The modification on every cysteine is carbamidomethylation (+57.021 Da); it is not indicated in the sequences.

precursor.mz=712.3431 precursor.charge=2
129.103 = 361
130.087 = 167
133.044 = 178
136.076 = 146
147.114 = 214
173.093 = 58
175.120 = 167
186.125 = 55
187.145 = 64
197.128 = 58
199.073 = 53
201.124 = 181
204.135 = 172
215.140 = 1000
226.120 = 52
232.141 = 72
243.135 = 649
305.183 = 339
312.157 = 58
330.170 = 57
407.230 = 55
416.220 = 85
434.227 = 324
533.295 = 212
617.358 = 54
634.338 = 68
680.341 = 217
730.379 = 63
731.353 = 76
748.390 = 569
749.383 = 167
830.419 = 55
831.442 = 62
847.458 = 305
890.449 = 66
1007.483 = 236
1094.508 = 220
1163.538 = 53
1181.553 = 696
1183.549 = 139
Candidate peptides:
- LESSCVNTVETGK (prob. 0.99)
Mods: only the fixed ones | Molecular formula: C57H98N16O24S | Monoisotopic mass: 1422.6661 Da | Precursor mass error: +3.9 ppm | Matched intensity: 82% | Cleavages seen: 11 of 12 | Measured neutral mass: 1422.672 Da | Stretches of unproven order: L1-E2
Peak labels: 129.103 -> y1-H2O | 130.087 -> y1-NH3 | 133.044 -> imm C(cam) | 147.114 -> y1 | 186.125 -> y2-H2O | 201.124 -> internal TV | 204.135 -> y2 | 215.140 -> a2 | 243.135 -> b2 | 305.183 -> y3 | 312.157 -> b3-H2O | 330.170 -> b3 | 416.220 -> y4-H2O | 434.227 -> y4 | 533.295 -> y5 | 634.338 -> y6 | 730.379 -> y7-H2O | 731.353 -> y7-NH3 | 748.390 -> y7 | 830.419 -> y8-NH3 | 847.458 -> y8 | 1007.483 -> y9 | 1094.508 -> y10 | 1163.538 -> y11-H2O | 1181.553 -> y11

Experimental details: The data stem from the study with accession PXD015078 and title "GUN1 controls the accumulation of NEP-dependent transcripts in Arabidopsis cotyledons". Organism(s): Arabidopsis thaliana. Experimental condition: strain: Col-0; genotype: wild type; material: seedlings (cotyledons); treatment: none (no lincomycin); time: 6 days after sowing; extract: soluble protein fraction. Enzyme used for proteolysis: trypsin. Acquired on Q Exactive.